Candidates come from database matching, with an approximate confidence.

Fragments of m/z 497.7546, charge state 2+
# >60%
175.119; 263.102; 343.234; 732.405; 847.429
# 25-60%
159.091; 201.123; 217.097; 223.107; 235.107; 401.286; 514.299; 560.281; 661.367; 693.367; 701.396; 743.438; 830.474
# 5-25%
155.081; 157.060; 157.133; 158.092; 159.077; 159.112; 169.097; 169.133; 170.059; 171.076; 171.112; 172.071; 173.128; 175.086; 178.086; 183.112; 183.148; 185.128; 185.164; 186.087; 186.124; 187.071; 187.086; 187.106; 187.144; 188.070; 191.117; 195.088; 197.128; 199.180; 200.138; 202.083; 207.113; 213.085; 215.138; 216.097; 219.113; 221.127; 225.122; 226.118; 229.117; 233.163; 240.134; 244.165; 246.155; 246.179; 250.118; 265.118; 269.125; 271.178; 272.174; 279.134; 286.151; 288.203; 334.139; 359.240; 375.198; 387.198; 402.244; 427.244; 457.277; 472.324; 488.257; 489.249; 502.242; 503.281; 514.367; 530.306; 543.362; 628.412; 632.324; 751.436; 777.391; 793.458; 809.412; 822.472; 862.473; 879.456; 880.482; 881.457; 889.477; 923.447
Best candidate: FDAFGNPVK
Estimated confidence: 99%
Chemical formula: C47H67N11O13
Calculated mass: 993.4920 Da
Error: +2.7 ppm
Explained intensity: 27%
Cleavages seen: 7 of 8
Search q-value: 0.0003
Precursor neutral mass: 993.495 Da
Fragment annotation:
732.405	y7
263.102	b2
343.234	y3
847.429	y8
235.107	a2
661.367	y6
514.299	y5
334.139	b3
269.125	int GNP
457.277	y4
246.179	y2
Probably co-isolated: YSDNLILR/2 at m/z 497.27, with y1 175.119, y2 288.203, y3 401.286, y4 514.367, y5 628.412, y6 743.438, y7 830.474

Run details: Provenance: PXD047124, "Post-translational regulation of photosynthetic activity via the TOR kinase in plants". The material is from Nicotiana benthamiana. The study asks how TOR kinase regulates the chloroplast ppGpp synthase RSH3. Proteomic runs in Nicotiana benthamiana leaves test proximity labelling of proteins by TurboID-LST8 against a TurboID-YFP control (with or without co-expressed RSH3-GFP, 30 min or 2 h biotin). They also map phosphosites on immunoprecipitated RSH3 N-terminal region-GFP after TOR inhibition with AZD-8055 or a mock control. Recorded for this sample: material: leaf; treatment: biotin labelling; time: 2 h; extract: streptavidin enrichment of biotinylated proteins. Protease for the digest: trypsin. MS/MS on Q Exactive, fragmentation by HCD.